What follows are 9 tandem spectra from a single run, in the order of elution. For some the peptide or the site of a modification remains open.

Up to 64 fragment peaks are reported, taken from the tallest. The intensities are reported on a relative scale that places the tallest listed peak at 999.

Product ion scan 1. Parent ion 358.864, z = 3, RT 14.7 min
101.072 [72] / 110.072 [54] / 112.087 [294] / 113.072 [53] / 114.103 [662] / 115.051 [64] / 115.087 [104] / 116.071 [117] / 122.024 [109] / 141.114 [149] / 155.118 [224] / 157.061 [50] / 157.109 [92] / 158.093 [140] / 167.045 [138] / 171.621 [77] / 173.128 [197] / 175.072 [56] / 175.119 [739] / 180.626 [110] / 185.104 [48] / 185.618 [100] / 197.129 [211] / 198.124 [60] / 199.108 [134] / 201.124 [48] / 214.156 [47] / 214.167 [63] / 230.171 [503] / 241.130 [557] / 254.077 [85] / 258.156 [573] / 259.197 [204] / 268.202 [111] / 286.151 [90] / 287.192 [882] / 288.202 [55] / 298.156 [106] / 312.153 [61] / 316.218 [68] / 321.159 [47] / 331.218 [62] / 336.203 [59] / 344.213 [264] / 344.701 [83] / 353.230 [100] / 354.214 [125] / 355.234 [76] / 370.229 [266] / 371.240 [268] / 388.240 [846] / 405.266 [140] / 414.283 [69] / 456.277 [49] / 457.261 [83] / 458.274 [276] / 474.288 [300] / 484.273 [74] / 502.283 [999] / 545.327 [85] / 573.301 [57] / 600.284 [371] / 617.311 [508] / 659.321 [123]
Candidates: none found
Measured neutral mass: 1073.570 Da

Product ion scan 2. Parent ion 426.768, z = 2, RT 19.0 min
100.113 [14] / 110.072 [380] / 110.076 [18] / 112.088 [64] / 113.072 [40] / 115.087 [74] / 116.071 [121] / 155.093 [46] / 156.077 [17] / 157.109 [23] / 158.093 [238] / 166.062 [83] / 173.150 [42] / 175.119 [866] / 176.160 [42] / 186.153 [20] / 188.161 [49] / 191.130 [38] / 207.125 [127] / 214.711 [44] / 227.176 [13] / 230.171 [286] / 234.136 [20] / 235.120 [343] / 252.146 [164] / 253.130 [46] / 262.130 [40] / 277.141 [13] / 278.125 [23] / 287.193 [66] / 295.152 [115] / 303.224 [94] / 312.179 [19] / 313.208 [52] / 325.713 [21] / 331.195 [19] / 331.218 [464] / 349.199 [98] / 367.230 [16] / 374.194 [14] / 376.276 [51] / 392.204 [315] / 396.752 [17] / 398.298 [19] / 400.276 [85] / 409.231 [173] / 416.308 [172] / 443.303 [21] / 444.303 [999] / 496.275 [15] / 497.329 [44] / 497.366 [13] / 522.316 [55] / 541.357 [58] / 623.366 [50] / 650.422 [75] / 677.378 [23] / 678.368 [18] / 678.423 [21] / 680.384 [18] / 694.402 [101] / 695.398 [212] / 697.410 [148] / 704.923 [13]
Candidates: no confident match
Measured neutral mass: 851.521 Da

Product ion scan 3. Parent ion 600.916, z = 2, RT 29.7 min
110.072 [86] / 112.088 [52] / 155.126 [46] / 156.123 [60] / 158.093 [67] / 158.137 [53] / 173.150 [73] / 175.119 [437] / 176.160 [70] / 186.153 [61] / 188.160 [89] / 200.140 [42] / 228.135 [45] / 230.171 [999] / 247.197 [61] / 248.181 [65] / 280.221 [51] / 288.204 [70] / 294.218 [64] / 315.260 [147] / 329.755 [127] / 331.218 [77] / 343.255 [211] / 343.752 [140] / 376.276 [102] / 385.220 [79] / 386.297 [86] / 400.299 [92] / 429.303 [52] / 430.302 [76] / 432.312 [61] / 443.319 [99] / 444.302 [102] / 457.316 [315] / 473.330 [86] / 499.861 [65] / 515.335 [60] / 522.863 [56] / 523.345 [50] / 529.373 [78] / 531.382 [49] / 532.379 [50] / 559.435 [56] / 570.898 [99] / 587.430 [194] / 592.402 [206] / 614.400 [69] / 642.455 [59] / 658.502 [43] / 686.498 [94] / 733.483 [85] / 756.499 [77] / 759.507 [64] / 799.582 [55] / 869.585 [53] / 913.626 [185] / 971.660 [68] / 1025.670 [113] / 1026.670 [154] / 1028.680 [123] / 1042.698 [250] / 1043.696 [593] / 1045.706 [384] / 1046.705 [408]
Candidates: unidentified
Measured neutral mass: 1199.817 Da

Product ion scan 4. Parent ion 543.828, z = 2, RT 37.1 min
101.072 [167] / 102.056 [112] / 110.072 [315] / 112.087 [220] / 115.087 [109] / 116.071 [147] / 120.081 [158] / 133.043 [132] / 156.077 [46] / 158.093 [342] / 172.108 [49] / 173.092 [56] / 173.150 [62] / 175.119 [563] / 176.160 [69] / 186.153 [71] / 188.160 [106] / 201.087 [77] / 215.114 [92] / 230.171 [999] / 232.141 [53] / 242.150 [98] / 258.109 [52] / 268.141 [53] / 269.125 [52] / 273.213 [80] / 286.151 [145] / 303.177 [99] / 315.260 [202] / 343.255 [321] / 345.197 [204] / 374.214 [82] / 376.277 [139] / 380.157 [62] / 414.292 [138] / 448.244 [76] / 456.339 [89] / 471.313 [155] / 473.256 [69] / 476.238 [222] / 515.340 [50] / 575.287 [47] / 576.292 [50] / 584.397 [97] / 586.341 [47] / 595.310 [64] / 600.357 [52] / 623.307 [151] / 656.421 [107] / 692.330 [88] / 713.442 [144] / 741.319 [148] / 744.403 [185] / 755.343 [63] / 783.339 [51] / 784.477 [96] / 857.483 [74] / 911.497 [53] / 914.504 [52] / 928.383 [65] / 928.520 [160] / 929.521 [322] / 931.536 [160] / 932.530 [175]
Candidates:
- (tmt)-LIQEAAGR, probability 0.95
PTMs: a TMT 6/10/11-plex tag on the N-terminus; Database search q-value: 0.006; Source protein: Retinal dehydrogenase 2 (Aldh1a2, Q62148); Measured neutral mass: 1085.641 Da
Marked peaks:
ion	m/z
imm(Q)	101.072
imm(E)	102.056
imm(R-NH3)	112.087
y1-NH3+	158.093
y1+	175.119
y2-NH3+	215.114
intact tag	230.171
y2+	232.141
y3-NH3+	286.151
y3+	303.177
a1+	315.260
b1+	343.255
y4+	374.214
b2+	456.339
b3+	584.397
b4+	713.442
y7+	744.403
b5+	784.477

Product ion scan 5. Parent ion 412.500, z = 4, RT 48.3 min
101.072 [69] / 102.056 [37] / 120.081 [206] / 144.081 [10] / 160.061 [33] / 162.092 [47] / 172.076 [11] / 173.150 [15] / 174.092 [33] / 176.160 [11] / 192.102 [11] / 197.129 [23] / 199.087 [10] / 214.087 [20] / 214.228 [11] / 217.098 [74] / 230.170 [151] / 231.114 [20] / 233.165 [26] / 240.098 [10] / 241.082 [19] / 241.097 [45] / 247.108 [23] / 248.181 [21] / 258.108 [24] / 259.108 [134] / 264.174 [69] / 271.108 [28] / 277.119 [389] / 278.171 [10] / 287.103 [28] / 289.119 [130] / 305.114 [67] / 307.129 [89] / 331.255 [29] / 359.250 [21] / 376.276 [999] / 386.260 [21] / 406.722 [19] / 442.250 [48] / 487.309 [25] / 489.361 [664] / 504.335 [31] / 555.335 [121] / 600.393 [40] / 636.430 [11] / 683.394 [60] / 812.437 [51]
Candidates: no reliable match
Measured neutral mass: 1645.971 Da

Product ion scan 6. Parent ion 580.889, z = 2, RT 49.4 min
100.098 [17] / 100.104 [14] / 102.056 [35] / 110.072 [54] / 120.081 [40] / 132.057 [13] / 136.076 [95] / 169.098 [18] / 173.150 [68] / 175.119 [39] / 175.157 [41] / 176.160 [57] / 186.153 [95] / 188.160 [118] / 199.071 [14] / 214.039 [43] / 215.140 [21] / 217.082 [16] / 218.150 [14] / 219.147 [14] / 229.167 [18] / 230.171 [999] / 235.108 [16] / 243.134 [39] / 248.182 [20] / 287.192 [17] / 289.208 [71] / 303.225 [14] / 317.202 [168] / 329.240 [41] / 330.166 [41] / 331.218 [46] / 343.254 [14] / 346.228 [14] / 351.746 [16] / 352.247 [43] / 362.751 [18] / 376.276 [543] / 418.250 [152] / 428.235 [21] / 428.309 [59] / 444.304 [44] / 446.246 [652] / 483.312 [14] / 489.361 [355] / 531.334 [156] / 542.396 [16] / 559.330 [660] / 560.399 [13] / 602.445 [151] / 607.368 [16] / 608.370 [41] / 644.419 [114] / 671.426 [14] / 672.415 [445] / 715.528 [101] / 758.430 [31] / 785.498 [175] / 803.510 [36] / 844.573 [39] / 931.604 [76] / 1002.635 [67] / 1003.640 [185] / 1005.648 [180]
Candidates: unassigned
Measured neutral mass: 1159.763 Da

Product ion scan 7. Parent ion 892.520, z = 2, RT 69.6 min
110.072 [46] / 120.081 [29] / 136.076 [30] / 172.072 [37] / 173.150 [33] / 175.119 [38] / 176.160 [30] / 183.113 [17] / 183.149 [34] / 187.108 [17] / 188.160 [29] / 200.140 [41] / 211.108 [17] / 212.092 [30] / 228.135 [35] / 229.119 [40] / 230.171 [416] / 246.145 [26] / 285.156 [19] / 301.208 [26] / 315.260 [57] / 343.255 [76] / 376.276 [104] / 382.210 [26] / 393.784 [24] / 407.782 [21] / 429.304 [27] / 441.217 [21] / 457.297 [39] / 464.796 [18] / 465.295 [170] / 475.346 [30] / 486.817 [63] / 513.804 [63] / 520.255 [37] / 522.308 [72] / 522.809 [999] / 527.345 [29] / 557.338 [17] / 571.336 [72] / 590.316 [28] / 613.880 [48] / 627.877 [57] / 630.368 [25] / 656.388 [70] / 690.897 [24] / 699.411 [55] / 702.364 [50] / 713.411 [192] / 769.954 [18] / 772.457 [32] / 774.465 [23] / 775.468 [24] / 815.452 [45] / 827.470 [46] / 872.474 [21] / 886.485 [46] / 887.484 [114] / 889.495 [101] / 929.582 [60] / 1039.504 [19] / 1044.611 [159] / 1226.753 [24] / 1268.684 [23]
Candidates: not identified
Measured neutral mass: 1783.025 Da

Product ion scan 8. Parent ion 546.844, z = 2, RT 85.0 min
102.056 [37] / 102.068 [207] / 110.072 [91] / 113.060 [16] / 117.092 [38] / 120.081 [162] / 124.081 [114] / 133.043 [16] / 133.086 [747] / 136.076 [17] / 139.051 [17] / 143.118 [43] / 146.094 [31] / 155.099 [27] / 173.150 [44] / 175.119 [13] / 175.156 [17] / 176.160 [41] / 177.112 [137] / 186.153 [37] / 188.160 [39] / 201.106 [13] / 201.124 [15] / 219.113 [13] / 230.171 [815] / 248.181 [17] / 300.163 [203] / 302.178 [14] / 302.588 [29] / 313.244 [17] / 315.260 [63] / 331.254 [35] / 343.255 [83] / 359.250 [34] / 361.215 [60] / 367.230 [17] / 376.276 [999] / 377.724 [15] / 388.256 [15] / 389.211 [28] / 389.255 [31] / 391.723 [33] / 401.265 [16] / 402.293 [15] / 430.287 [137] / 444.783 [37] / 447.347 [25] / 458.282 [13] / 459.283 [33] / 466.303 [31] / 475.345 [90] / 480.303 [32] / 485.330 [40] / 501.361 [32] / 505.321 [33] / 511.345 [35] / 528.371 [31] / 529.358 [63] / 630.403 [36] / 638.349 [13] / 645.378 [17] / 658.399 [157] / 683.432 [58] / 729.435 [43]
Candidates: unidentified
Measured neutral mass: 1091.673 Da

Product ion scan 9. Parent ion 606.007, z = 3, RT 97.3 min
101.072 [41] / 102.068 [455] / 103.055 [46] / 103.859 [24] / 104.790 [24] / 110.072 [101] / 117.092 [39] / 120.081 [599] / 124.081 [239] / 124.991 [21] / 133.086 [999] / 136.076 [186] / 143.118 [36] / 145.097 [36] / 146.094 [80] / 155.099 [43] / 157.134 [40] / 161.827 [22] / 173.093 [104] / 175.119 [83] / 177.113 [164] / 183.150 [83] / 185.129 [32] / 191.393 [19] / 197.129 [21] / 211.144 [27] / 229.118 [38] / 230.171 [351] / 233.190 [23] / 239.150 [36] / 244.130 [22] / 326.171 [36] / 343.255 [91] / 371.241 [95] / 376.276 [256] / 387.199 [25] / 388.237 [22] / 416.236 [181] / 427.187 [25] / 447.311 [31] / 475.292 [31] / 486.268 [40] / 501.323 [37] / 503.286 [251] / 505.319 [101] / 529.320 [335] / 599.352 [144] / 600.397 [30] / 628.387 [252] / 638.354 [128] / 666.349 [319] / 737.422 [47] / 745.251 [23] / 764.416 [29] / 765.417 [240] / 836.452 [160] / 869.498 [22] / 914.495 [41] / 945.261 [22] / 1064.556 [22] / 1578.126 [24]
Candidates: not identified
Measured neutral mass: 1814.999 Da

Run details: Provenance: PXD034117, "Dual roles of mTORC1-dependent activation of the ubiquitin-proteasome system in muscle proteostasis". Species of origin: Mus musculus. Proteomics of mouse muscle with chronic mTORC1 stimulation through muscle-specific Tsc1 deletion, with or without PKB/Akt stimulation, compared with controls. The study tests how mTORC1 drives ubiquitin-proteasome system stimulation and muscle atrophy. The sample: material: skeletal muscle. Enzyme: trypsin. MS/MS acquired on Q Exactive HF.